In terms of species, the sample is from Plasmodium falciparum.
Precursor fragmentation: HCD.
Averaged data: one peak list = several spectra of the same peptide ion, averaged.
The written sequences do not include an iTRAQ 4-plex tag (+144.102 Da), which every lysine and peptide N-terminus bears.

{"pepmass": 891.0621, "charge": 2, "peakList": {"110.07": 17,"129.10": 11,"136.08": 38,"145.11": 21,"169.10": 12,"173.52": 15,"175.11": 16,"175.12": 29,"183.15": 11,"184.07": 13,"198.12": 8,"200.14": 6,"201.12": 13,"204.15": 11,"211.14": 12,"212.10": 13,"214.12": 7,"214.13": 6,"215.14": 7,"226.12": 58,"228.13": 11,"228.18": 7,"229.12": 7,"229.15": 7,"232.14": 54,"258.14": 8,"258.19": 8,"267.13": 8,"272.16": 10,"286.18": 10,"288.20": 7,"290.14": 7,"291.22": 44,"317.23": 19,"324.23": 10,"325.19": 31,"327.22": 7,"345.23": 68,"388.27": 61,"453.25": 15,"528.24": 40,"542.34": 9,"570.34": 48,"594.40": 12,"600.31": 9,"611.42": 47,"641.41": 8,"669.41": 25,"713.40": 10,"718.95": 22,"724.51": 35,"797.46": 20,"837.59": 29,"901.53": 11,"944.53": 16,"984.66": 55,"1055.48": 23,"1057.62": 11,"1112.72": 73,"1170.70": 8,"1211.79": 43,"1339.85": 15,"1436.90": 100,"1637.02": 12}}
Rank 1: SLPQVQFILPLLLR
Confidence: firm
Could also be: none found
PTMs: only the fixed ones
Theoretical neutral mass: 1780.1097 Da
Matched intensity: 69%
Bonds covered: 11 of 13
What each peak is:
  145.11 whole tag
  175.12 y1
  183.15 internal LP-CO
  198.12 internal PQ-CO
  200.14 internal QV-CO
  204.15 a1
  211.14 internal LP
  226.12 internal PQ
  228.13 internal QV
  232.14 b1
  288.20 y2
  317.23 a2
  324.23 internal ILP
  325.19 internal PQV
  327.22 b2-H2O
  345.23 b2
  453.25 internal PQVQ
  542.34 a4
  570.34 b4
  594.40 y5-NH3
  600.31 internal PQVQF
  611.42 y5
  641.41 a5
  669.41 b5
  713.40 internal PQVQFI
  718.95 y12²⁺
  724.51 y6
  797.46 b6
  837.59 y7
  944.53 b7
  984.66 y8
  1057.62 b8
  1112.72 y9
  1170.70 b9
  1211.79 y10
  1339.85 y11
  1436.90 y12